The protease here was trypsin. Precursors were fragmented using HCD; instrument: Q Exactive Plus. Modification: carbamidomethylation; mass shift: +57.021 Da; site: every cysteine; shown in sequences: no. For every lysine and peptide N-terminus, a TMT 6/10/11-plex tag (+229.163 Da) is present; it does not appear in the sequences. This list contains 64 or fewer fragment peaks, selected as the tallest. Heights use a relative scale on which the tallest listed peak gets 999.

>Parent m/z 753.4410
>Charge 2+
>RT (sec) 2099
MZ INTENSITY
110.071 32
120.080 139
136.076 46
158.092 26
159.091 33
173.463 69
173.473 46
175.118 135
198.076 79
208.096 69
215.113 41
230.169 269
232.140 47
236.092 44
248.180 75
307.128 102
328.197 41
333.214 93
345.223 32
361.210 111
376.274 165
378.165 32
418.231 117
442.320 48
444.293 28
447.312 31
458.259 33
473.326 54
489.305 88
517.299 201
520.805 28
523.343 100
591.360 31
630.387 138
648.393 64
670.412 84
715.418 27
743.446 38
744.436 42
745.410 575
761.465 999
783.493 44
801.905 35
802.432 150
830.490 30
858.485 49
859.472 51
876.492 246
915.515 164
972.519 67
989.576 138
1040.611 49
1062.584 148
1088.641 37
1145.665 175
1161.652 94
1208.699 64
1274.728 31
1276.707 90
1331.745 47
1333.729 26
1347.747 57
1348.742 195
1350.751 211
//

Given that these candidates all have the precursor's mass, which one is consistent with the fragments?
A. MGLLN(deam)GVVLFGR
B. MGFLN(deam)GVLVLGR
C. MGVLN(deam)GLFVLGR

C. Matched b and y ion counts: 10 for A, 12 for B and 21 for C.

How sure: 0.99
Ions assigned:
| m/z | ion |
|---|---|
| 120.080 | imm. F |
| 158.092 | y1-NH3 |
| 175.118 | y1 |
| 215.113 | y2-NH3 |
| 230.169 | cleaved tag |
| 232.140 | y2 |
| 328.197 | y3-NH3 |
| 333.214 | a1 |
| 345.223 | y3 |
| 361.210 | b1 |
| 418.231 | b2 |
| 444.293 | y4 |
| 489.305 | a3 |
| 517.299 | b3 |
| 591.360 | y5 |
| 630.387 | b4 |
| 744.436 | p-H2O++ |
| 745.410 | b5 |
| 761.465 | y7 |
| 802.432 | b6 |
| 859.472 | y8-NH3 |
| 876.492 | y8 |
| 915.515 | b7 |
| 989.576 | y9 |
| 1062.584 | b8 |
| 1088.641 | y10 |
| 1145.665 | y11 |
| 1161.652 | b9 |
| 1274.728 | b10 |
| 1331.745 | b11 |